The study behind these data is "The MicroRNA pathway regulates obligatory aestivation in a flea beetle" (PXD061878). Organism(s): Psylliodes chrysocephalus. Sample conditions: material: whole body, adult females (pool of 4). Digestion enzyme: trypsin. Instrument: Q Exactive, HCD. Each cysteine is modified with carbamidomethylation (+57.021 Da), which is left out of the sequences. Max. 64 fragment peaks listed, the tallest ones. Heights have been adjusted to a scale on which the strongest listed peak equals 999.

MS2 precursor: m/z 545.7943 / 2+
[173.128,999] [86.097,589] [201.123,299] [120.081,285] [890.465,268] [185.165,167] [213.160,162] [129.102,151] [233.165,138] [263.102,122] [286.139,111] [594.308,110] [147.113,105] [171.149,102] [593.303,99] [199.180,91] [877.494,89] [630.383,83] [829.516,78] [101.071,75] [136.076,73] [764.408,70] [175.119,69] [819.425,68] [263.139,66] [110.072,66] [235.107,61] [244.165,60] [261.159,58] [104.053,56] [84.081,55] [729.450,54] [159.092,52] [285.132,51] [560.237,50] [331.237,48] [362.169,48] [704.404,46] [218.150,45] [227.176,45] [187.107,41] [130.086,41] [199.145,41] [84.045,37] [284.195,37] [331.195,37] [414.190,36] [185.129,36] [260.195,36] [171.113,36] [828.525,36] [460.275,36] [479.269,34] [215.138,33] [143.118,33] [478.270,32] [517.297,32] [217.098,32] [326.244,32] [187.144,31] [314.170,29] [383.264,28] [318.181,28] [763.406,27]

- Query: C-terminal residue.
  Residue: lysine (K).

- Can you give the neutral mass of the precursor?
  Applying (m/z − 1.00728) × 2 yields 1089.574 Da.

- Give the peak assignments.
  y1 (147.113), y2 (218.150), y3 (331.237), y4 (460.275), y6 (704.404), y7 (819.425), y8 (890.465), b2 (201.123), y1-18 (129.102), y1-17 (130.086), a2 (173.128), a3 (244.165), internal VA-28 (143.118), internal VA (171.113), internal LA (185.129), internal VAD (286.139), internal ELA (314.170), imm E-18 (84.045), imm K-17 (84.081), imm L/I (86.097), imm M (104.053)

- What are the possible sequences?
  1) TVADMLELAK (confidence 99%)

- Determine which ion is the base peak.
  At m/z 173.128 the ion is a2, which denotes the first 2 residues (TV), charge 1+, minus CO.